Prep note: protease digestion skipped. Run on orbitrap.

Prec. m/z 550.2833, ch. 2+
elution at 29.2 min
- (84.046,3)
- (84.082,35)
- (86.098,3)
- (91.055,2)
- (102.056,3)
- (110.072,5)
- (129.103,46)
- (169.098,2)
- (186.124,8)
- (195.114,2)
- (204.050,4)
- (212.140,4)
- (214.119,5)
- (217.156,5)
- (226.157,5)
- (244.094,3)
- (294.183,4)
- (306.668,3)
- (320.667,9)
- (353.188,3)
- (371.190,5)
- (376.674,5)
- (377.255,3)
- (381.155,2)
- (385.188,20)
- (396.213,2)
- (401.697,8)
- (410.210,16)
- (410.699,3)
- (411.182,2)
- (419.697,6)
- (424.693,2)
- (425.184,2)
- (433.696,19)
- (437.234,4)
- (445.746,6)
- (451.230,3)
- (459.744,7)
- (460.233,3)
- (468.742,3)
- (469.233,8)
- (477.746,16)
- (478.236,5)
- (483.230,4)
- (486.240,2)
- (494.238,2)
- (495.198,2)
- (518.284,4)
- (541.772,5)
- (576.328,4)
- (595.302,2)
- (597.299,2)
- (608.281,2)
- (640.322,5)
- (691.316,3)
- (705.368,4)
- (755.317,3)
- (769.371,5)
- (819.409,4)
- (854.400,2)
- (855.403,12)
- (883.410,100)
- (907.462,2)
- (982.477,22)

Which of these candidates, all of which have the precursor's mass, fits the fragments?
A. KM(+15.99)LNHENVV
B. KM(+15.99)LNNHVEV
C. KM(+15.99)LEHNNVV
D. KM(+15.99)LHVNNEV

Chosen: A (KM(+15.99)LNHENVV).

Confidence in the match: high
Peaks accounted for:
- 84.05: immonium E-H2O
- 84.08: immonium K-NH3
- 86.10: immonium L/I
- 102.06: immonium E
- 110.07: immonium H
- 186.12: int NV-CO
- 212.14: b2-CH4SO
- 214.12: int NV
- 217.16: y2
- 244.09: int EN
- 320.67: b5++
- 376.67: b6-NH3++
- 381.16: int NHE
- 385.19: b6++
- 433.70: b7-NH3++
- 460.23: y4
- 483.23: b8-NH3++
- 486.24: y8++
- 494.24: int LNHE
- 495.20: int NHEN
- 518.28: precursor-CH4SO++
- 541.77: precursor-NH3++
- 576.33: b5-CH4SO
- 597.30: y5
- 640.32: b5
- 705.37: b6-CH4SO
- 769.37: b6
- 819.41: b7-CH4SO
- 883.41: b7
- 907.46: y8-CH4SO
- 982.48: b8